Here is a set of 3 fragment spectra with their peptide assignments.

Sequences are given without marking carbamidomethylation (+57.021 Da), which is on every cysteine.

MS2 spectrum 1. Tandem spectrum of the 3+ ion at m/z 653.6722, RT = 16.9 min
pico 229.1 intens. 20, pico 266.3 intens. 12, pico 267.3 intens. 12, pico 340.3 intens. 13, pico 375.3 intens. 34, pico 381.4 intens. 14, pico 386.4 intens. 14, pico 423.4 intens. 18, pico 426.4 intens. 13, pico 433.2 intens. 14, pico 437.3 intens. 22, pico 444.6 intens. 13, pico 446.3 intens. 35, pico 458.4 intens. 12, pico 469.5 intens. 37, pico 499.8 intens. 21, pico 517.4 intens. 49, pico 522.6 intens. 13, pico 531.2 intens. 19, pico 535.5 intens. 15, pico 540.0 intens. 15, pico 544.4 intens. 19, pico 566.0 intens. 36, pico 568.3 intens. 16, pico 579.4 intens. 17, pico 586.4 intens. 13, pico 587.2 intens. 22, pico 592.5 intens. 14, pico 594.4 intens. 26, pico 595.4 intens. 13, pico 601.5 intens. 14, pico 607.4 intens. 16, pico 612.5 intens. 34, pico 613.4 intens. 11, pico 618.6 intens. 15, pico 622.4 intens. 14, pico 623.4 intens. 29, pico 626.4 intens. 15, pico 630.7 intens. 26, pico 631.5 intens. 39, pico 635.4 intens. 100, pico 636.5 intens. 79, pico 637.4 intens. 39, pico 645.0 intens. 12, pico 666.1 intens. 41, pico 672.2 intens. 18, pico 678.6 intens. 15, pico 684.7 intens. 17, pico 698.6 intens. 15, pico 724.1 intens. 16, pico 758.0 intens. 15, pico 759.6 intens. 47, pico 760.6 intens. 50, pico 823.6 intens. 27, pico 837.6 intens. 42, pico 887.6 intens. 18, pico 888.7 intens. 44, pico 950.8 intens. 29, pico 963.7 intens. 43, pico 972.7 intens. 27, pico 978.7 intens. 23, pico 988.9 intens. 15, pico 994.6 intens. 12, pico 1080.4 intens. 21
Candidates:
* ALEAEALHHVEELAAAER [0.99]
Calculated mass: 1957.9858 Da; Explained intensity: 22%; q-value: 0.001; Measured neutral mass: 1957.995 Da
Fragment ions: 375.3 = y3 | 446.3 = y4 | 517.4 = y5 | 630.7 = y6 | 631.5 = y11 2+ | 698.6 = b7 | 759.6 = y7 | 823.6 = y15 2+ | 888.7 = y8 | 972.7 = b9

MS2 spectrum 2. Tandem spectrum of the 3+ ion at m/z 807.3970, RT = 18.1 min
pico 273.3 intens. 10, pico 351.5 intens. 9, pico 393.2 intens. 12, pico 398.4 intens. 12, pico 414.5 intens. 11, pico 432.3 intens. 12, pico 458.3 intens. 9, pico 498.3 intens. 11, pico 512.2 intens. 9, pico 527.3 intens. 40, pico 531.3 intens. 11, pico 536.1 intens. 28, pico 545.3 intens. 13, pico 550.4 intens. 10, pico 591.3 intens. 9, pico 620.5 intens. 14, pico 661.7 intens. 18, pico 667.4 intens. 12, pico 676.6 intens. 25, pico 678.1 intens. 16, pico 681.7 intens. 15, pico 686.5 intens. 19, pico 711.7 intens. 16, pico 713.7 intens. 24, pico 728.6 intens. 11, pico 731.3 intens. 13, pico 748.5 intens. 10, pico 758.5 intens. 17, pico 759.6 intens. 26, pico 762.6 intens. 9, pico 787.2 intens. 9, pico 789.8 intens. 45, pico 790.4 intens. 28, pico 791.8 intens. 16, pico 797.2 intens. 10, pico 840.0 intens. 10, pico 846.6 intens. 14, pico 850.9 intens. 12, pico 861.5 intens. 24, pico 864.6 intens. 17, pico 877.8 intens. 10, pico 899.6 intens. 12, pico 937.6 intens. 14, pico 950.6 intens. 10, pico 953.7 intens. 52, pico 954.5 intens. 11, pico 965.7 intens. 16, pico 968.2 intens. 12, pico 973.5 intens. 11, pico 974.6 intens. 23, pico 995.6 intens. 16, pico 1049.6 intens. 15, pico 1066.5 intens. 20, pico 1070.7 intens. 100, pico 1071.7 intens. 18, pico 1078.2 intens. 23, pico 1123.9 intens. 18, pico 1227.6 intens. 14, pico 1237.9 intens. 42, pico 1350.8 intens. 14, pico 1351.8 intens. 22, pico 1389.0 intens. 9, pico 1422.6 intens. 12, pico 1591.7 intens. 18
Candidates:
* YSDAQQLFLGNLPPGASEDELR [0.90]
Calculated mass: 2419.1656 Da; Explained intensity: 31%; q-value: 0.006; Measured neutral mass: 2419.169 Da
Fragment ions: 536.1 = y10 2+ | 661.7 = y5 | 678.1 = y13 2+ | 748.5 = y6 | 864.6 = y16 2+ | 953.7 = b8 | 954.5 = b8 iso1 | 973.5 = y9 | 1070.7 = y10 | 1071.7 = y10 iso1 | 1123.9 = b21 2+ or b10 | 1237.9 = b11 | 1350.8 = b12

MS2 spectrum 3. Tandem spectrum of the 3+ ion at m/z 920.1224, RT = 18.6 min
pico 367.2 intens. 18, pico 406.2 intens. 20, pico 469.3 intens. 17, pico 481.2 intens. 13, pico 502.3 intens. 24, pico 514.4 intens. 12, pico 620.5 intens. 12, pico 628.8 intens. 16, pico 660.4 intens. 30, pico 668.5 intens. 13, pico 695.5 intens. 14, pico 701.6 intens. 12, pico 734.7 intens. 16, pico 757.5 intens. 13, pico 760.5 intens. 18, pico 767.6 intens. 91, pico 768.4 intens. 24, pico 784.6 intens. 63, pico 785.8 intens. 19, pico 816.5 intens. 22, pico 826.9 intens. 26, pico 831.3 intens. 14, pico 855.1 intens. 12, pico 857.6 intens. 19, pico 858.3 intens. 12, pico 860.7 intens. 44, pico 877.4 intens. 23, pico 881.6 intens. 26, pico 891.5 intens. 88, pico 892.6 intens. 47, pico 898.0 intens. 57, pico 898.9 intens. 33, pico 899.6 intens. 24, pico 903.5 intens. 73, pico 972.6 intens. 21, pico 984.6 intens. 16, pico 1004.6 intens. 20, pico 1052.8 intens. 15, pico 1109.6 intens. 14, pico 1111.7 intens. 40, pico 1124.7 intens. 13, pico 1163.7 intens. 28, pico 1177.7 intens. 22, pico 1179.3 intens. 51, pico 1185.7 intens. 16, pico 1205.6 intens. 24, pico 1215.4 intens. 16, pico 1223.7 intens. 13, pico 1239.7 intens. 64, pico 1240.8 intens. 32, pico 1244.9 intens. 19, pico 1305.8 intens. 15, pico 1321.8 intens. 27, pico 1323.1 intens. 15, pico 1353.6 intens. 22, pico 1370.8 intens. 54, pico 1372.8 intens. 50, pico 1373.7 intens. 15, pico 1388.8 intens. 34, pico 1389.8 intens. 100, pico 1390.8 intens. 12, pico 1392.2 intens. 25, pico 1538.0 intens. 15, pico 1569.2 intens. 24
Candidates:
* ATLEVGNVMPVGAMPEGTIVCNLEEK [0.90]
Calculated mass: 2757.3387 Da; Explained intensity: 31%; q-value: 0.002; Measured neutral mass: 2757.345 Da
Fragment ions: 514.4 = b5 | 620.5 = b13 2+ | 668.5 = b7-NH3 | 734.7 = b15 2+ | 760.5 = y13 2+ | 784.6 = b8 | 891.5 = y7 | 892.6 = y7 iso1 | 1004.6 = y8 | 1111.7 = b11 | 1163.7 = y22-H2O 2+ | 1177.7 = b23 2+ | 1239.7 = b13 | 1240.8 = b13 iso1 | 1370.8 = b14 | 1388.8 = y12

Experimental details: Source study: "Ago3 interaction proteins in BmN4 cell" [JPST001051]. The specimen is from Bombyx mori. Recorded for this sample: strain: BmN4; material: cell lysate; extract: anti-Ago3 immunoprecipitate. The proteins had been digested by trypsin. Instrument = LTQ Orbitrap Velos; fragmentation = CID. Fragment m/z values are accurate only to about 0.5.